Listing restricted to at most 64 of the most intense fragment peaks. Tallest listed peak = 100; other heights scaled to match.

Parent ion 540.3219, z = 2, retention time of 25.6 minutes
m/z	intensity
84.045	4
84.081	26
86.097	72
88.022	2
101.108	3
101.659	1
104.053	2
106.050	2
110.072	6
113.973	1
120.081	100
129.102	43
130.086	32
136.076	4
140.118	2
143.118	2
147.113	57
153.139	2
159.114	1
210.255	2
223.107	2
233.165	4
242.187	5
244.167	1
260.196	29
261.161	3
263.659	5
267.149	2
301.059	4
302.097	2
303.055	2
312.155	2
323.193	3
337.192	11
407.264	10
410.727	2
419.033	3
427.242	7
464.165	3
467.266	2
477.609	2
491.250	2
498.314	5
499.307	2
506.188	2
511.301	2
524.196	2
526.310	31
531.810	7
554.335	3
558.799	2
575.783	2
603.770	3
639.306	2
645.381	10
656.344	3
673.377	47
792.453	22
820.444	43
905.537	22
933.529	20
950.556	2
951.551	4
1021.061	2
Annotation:
84.045  imm Q-NH3
84.081  imm K-NH3
86.097  imm L/I
101.108  imm K
120.081  imm F
129.102  y1-H2O
130.086  y1-NH3
147.113  y1
233.165  FL-CO internal
242.187  y2-H2O
260.196  y2
261.161  FL internal
263.659  b5++
337.192  b6++
407.264  y3
410.727  b7++
427.242  b4
467.266  b8++
498.314  a5
526.310  b5
531.810  prec-NH3++
554.335  y4
645.381  a6
656.344  b6-NH3
673.377  b6
792.453  a7
820.444  b7
905.537  a8
933.529  b8
Call: RAAQVFFLK (strong, 95%)
PTMs: none | Elemental formula: C52H82N14O11 | Precursor mass error: +0.5 ppm | Share of listed intensity explained: 89% | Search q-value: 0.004 | Protein: Dual specificity protein phosphatase 1 (DUSP1, P28562) | Position in protein: 114-122 | Taxon: Homo sapiens | Residues the ladder does not order: R1-Q4

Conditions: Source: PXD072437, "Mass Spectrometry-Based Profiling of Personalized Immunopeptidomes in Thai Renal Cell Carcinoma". The material is from Homo sapiens. Which protease was used? None; the peptides were measured undigested. Note that the instrument was Q Exactive HF.